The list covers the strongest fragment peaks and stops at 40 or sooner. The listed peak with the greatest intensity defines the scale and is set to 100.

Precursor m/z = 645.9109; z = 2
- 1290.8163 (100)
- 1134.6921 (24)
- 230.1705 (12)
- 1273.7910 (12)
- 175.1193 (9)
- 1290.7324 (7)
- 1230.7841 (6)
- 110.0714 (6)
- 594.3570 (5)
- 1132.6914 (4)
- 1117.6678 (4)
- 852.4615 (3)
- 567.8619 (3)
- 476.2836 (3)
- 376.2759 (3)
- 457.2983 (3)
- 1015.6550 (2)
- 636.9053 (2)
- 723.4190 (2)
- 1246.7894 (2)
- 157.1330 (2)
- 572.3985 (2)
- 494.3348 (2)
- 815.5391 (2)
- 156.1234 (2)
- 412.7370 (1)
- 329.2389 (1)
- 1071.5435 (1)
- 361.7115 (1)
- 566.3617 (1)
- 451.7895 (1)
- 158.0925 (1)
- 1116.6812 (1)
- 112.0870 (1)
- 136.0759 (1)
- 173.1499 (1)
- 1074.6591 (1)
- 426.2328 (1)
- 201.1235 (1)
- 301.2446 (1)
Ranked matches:
* [TMT6plex]-VK[TMT6plex]ESITR (prob. 90%)
Mods: a TMT 6/10/11-plex tag on the N-terminus and a TMT 6/10/11-plex tag on K2 | Chemical formula: C51[13C]8H105N13[15N]2O16 | Calculated monoisotopic mass: 1289.8073 Da | Precursor mass error: -0.0 ppm | Order not fixed by the main ion series: K2-E3
Ion assignments: 175.1193 y1 | 476.2836 y4 | 329.2389 b1 | 815.5391 b3 | 451.7895 b4 2+ | 1015.6550 b5 | 158.0925 y1-NH3 | 301.2446 a1 | 636.9053 precursor-H2O 2+ | 1290.8163 precursor | 112.0870 imm R-NH3 | 230.1705 intact tag

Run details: The biological material was derived from Homo sapiens. Proteins were digested with trypsin. For these measurements the instrument was Q Exactive HF-X. These are deconvoluted peaks, so an ion of higher charge, the precursor included, can appear at its 1+ m/z.